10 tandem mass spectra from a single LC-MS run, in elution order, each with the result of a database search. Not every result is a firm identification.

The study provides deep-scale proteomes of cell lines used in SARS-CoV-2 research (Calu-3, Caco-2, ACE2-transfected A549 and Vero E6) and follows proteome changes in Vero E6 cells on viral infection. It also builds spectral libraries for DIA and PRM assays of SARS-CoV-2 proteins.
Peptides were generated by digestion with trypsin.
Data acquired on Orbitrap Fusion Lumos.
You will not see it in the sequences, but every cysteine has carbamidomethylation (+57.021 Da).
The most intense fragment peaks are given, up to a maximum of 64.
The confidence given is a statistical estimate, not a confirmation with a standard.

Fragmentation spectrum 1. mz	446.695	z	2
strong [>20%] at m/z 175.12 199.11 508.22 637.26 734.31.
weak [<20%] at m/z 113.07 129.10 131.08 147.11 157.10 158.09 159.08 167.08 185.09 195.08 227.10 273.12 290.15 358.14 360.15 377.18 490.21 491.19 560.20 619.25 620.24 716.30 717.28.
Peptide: ASPEMSDR
ID confidence: 99%
Monoisotopic mass: 891.3756 Da
Cleavages seen: 6 of 7
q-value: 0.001
Ion assignments:
* 131.08 = a2
* 157.10 = internal SP-CO
* 158.09 = y1-NH3
* 159.08 = b2
* 167.08 = internal SP-H2O
* 175.12 = y1
* 185.09 = internal SP
* 199.11 = internal PE-CO
* 227.10 = internal PE
* 273.12 = y2-NH3
* 290.15 = y2
* 358.14 = internal PEM
* 360.15 = y3-NH3
* 377.18 = y3
* 490.21 = y4-H2O
* 491.19 = y4-NH3
* 508.22 = y4
* 560.20 = internal PEMSD
* 619.25 = y5-H2O
* 637.26 = y5
* 716.30 = y6-H2O
* 717.28 = y6-NH3
* 734.31 = y6

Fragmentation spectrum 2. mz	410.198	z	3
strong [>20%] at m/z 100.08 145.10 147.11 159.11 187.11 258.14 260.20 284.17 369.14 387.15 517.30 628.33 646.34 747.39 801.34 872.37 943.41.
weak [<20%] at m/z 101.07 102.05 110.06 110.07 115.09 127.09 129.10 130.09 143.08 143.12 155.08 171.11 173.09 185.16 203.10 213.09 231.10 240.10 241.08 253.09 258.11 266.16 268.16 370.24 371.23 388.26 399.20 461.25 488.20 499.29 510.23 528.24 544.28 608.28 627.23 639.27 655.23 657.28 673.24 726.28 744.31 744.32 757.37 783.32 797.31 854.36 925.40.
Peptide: VSVAAGSEEDHK
ID confidence: 99%
Monoisotopic mass: 1227.5731 Da
Cleavages seen: 10 of 11
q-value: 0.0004
Ion assignments:
* 102.05 = imm E
* 110.07 = imm H
* 115.09 = internal AA-CO
* 129.10 = y1-H2O
* 130.09 = y1-NH3
* 143.08 = internal AA
* 143.12 = internal VA-CO
* 147.11 = y1
* 159.11 = a2
* 171.11 = internal VA
* 187.11 = b2
* 253.09 = internal DH
* 258.14 = internal SVA
* 266.16 = y2-H2O
* 268.16 = b3-H2O
* 284.17 = y2
* 399.20 = y3
* 510.23 = y4-H2O
* 528.24 = y4
* 639.27 = y5-H2O
* 657.28 = y5
* 744.32 = y6
* 783.32 = y7-H2O
* 801.34 = y7
* 854.36 = y8-H2O
* 872.37 = y8
* 925.40 = y9-H2O
* 943.41 = y9

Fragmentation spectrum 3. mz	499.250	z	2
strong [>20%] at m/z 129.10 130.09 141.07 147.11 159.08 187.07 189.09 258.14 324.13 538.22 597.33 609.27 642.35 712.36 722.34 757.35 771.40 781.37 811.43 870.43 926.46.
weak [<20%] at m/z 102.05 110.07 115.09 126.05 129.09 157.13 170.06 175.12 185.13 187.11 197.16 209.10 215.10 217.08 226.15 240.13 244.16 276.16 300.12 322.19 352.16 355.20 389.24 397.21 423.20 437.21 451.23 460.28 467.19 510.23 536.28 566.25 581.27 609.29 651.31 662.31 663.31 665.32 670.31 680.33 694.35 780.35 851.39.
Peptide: ADVDHAIEK
ID confidence: 99%
Monoisotopic mass: 996.4876 Da
Cleavages seen: 8 of 8
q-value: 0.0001
Ion assignments:
* 102.05 = imm E
* 110.07 = imm H
* 129.10 = y1-H2O
* 130.09 = y1-NH3
* 147.11 = y1
* 157.13 = internal AI-CO
* 159.08 = a2
* 185.13 = internal AI
* 187.07 = b2
* 187.11 = internal DV-CO
* 209.10 = internal HA
* 215.10 = internal DV
* 258.14 = a3
* 276.16 = y2
* 322.19 = internal HAI
* 324.13 = internal DHA
* 352.16 = internal VDH
* 389.24 = y3
* 397.21 = y7-H2O^2
* 423.20 = internal VDHA
* 437.21 = internal DHAI
* 451.23 = internal HAIE
* 460.28 = y4
* 467.19 = internal DVDH
* 510.23 = a5
* 538.22 = b5
* 581.27 = a6
* 597.33 = y5
* 609.27 = b6
* 694.35 = y6-H2O
* 712.36 = y6
* 722.34 = b7
* 811.43 = y7
* 851.39 = b8
* 926.46 = y8

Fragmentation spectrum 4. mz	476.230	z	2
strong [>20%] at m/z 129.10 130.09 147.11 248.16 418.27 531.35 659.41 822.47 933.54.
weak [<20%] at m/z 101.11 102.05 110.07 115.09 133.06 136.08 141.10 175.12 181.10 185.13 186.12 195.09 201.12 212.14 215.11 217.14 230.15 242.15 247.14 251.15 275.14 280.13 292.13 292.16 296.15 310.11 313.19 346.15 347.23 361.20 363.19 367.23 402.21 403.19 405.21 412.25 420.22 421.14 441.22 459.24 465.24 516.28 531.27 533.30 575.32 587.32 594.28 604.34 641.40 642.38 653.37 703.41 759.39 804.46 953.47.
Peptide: unknown

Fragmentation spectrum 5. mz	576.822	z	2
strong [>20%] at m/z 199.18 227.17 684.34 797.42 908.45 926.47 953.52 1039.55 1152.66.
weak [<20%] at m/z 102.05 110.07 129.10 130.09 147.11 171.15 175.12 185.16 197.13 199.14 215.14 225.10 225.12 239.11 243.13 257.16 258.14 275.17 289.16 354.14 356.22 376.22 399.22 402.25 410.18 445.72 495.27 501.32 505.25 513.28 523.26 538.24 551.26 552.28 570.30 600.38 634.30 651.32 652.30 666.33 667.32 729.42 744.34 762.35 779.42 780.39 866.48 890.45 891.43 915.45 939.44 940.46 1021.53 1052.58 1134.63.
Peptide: LLELNGHTQK
ID confidence: 99%
Monoisotopic mass: 1151.6299 Da
Cleavages seen: 9 of 9
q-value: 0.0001
Ion assignments:
* 102.05 = imm E
* 110.07 = imm H
* 129.10 = y1-H2O
* 130.09 = y1-NH3
* 147.11 = y1
* 199.18 = a2
* 215.14 = internal LE-CO
* 225.12 = internal LE-H2O
* 227.17 = b2
* 239.11 = internal HT
* 243.13 = internal LE
* 257.16 = y2-H2O
* 258.14 = y2-NH3
* 275.17 = y2
* 356.22 = b3
* 376.22 = y3
* 399.22 = y7^2
* 410.18 = internal NGHT
* 495.27 = y4-H2O
* 513.28 = y4
* 570.30 = y5
* 666.33 = y6-H2O
* 667.32 = y6-NH3
* 684.34 = y6
* 779.42 = y7-H2O
* 797.42 = y7
* 908.45 = y8-H2O
* 926.47 = y8
* 1021.53 = y9-H2O
* 1039.55 = y9

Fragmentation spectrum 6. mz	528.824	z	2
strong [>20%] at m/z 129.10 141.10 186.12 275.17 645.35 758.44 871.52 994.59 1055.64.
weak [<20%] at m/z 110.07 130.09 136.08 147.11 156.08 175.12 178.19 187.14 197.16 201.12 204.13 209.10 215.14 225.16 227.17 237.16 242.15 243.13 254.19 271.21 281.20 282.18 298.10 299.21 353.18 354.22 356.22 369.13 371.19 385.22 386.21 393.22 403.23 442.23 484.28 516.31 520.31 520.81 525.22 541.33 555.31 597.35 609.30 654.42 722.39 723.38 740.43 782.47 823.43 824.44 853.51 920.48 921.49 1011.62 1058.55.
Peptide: KIGLENVGVK
ID confidence: 35%
Runners-up: KIGLENVVGK (confidence 15%); KGILENVGVK (confidence 5%)
These differ by one swap of neighbours.
Ion assignments for the leading candidate:
* 129.10 = y1-H2O
* 130.09 = y1-NH3
* 147.11 = y1
* 225.16 = b2-NH3
* 271.21 = a3
* 281.20 = b3-H2O
* 282.18 = b3-NH3
* 299.21 = b3
* 516.31 = y5
* 541.33 = b5
* 645.35 = y6
* 740.43 = y7-H2O
* 758.44 = y7

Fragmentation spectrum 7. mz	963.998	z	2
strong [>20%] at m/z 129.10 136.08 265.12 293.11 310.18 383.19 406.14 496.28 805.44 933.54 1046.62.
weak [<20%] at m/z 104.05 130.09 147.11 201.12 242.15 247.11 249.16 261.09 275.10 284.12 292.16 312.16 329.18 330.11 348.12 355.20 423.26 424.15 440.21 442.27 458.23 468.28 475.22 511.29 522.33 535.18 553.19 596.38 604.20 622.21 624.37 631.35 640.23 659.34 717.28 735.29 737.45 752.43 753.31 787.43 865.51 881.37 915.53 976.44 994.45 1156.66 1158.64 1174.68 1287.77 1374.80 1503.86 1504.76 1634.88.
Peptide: EYMESLQLKPGEVIYK
ID confidence: 99%
Monoisotopic mass: 1925.9809 Da
Cleavages seen: 12 of 15
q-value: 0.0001
Ion assignments:
* 104.05 = imm M
* 129.10 = y1-H2O
* 130.09 = y1-NH3
* 136.08 = imm Y
* 147.11 = y1
* 201.12 = internal SL
* 242.15 = internal LQ
* 261.09 = internal ME
* 265.12 = a2
* 275.10 = b2-H2O
* 284.12 = internal PGE
* 292.16 = y2-H2O
* 293.11 = b2
* 310.18 = y2
* 329.18 = internal SLQ
* 330.11 = internal MES-H2O
* 348.12 = internal MES
* 383.19 = internal PGEV
* 406.14 = b3-H2O
* 423.26 = y3
* 424.15 = b3
* 442.27 = internal SLQL
* 496.28 = internal PGEVI
* 522.33 = y4
* 535.18 = b4-H2O
* 553.19 = b4
* 622.21 = b5-H2O
* 640.23 = b5
* 659.34 = internal PGEVIY
* 752.43 = y13^2
* 753.31 = b6
* 787.43 = y7-H2O
* 805.44 = y7
* 881.37 = b7
* 915.53 = y8-H2O
* 933.54 = y8
* 976.44 = b8-H2O
* 994.45 = b8
* 1046.62 = y9
* 1156.66 = y10-H2O
* 1174.68 = y10
* 1287.77 = y11
* 1374.80 = y12
* 1634.88 = y14

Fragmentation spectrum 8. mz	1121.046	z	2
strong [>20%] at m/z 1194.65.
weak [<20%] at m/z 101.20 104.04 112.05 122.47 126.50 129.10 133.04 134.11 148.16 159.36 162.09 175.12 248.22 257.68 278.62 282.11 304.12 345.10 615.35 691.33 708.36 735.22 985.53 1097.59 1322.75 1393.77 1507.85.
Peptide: DDGGCTELAKPLYLQYLER
ID confidence: 90%
Monoisotopic mass: 2240.0783 Da
Cleavages seen: 8 of 18
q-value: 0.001
Ion assignments:
* 133.04 = imm C(cam)
* 175.12 = y1
* 345.10 = b4
* 615.35 = internal PLYLQ
* 691.33 = y5-NH3
* 708.36 = y5
* 735.22 = b7
* 1097.59 = y8
* 1194.65 = y9
* 1322.75 = y10
* 1393.77 = y11

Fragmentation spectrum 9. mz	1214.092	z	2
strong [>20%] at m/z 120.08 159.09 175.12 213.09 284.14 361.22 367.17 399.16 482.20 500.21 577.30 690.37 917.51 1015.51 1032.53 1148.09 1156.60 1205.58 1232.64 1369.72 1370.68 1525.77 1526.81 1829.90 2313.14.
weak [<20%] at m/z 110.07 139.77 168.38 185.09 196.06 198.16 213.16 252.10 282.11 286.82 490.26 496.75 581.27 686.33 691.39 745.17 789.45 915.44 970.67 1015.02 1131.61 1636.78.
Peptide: DPWTVSSEGVHTVDQVLSEVSR
ID confidence: 99%
Monoisotopic mass: 2426.1714 Da
Cleavages seen: 16 of 21
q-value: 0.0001
Ion assignments:
* 110.07 = imm H
* 159.09 = imm W
* 175.12 = y1
* 185.09 = a2
* 213.09 = b2
* 213.16 = internal VL
* 284.14 = internal PW
* 361.22 = y3
* 399.16 = b3
* 482.20 = b4-H2O
* 490.26 = y4
* 500.21 = b4
* 577.30 = y5
* 581.27 = b5-H2O
* 690.37 = y6
* 789.45 = y7
* 917.51 = y8
* 1015.02 = y19^2
* 1015.51 = y9-NH3
* 1032.53 = y9
* 1131.61 = y10
* 1156.60 = y21^2
* 1205.58 = parent-NH3^2
* 1232.64 = y11
* 1369.72 = y12
* 1525.77 = y14

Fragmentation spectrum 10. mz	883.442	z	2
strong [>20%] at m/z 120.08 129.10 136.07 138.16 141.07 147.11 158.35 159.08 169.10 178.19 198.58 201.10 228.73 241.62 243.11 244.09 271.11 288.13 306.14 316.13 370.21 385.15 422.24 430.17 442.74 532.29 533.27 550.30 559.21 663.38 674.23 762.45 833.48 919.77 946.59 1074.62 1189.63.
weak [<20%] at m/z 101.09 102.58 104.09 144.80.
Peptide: no confident match